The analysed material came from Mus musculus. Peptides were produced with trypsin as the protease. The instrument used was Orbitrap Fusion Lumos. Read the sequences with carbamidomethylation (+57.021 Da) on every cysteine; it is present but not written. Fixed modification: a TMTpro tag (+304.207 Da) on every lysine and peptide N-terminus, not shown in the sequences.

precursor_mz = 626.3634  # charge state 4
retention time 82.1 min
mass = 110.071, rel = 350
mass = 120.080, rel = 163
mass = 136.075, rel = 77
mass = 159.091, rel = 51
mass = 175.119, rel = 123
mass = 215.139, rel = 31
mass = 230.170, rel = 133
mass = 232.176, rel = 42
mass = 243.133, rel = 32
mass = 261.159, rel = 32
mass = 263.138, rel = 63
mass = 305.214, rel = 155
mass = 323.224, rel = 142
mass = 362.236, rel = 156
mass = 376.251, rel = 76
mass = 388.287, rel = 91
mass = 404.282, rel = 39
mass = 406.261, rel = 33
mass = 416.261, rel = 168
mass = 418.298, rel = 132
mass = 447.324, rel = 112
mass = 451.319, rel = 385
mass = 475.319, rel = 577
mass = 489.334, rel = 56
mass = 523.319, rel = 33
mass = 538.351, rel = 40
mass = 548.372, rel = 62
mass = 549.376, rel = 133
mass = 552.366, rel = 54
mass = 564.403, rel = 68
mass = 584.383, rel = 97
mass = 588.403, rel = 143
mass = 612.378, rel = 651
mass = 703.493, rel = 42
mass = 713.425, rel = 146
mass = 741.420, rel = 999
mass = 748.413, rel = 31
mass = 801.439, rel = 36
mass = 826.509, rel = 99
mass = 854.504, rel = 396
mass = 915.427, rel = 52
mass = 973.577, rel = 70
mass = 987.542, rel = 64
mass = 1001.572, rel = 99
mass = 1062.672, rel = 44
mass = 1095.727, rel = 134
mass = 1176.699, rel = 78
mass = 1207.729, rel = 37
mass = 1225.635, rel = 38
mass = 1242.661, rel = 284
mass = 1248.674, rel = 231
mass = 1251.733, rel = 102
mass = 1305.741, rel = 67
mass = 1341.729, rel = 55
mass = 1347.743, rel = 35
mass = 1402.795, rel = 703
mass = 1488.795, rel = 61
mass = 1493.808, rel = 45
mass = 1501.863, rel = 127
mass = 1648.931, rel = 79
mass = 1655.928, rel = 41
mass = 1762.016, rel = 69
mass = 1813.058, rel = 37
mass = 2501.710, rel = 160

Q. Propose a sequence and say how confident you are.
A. GIHELFVPENKVDQIR, probability 0.99

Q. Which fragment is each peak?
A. 175.12 -> y1 | 416.26 -> y3 | 1176.70 -> y7 | 1305.74 -> y8 | 1402.80 -> y9 | 1501.86 -> y10 | 1648.93 -> y11 | 1762.02 -> y12 | 362.24 -> b1 | 475.32 -> b2 | 612.38 -> b3 | 741.42 -> b4 | 854.50 -> b5 | 1001.57 -> b6 | 523.32 -> y6-NH3^2 | 447.32 -> a2 | 584.38 -> a3 | 713.43 -> a4 | 826.51 -> a5 | 973.58 -> a6 | 215.14 -> internal EL-CO | 243.13 -> internal EL | 261.16 -> internal LF | 987.54 -> internal PENKVD | 110.07 -> imm. H | 120.08 -> imm. F | 305.21 -> tag ion

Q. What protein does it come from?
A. Bifunctional 3'-phosphoadenosine 5'-phosphosulfate synthase 2 (Papss2, O88428), residues 224 to 239; it is shared, with other genes numbering 1.

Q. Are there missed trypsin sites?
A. The sequence shows 1: after K11.

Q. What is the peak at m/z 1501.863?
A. m/z 1501.863 represents y10, namely the last 10 residues (VPENKVDQIR), charge 1+.

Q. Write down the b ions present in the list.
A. b1, b2, b3, b4, b5 and b6.